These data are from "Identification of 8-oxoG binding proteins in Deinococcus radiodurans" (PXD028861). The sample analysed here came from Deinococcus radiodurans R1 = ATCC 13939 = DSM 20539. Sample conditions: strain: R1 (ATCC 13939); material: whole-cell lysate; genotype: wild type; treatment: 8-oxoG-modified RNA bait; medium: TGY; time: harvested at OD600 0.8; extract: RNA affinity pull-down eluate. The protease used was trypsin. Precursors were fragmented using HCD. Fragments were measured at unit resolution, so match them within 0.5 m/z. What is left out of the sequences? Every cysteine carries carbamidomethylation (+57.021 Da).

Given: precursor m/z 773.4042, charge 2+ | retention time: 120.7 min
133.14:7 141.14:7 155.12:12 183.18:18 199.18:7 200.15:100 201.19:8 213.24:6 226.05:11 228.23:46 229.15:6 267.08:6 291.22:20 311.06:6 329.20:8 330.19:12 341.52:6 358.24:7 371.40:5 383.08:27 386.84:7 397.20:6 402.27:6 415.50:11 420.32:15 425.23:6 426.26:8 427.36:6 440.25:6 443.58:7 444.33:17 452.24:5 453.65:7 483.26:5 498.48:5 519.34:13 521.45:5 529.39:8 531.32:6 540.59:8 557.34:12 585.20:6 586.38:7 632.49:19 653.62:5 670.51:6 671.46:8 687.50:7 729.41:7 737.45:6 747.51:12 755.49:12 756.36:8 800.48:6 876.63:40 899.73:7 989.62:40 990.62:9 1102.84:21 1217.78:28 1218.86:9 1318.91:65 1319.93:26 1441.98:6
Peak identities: 200.15 -> a2 | 228.23 -> b2 | 291.22 -> y3 | 329.20 -> b3 | 402.27 -> y4-H2O | 420.32 -> y4 | 426.26 -> b4-H2O | 444.33 -> b4 | 519.34 -> y5 | 529.39 -> a5 | 540.59 -> b5-NH3 | 557.34 -> b5 | 632.49 -> y6 | 653.62 -> b6-NH3 | 670.51 -> b6 | 729.41 -> y7-H2O | 747.51 -> y7 | 876.63 -> y8 | 989.62 -> y9 | 990.62 -> y9 isotope | 1102.84 -> y10 | 1217.78 -> y11 | 1218.86 -> y11 isotope | 1318.91 -> y12 | 1319.93 -> y12 isotope
Candidate: NITDLLEDLVESGK - 99%
Mods: none; Formula: C66H112N16O26; Mass error: +0.3 ppm; Backbone bonds with an ion: 10 of 13; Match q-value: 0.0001; From protein: Ribonuclease R (rnr, Q9RXG0); Precursor neutral mass: 1544.794 Da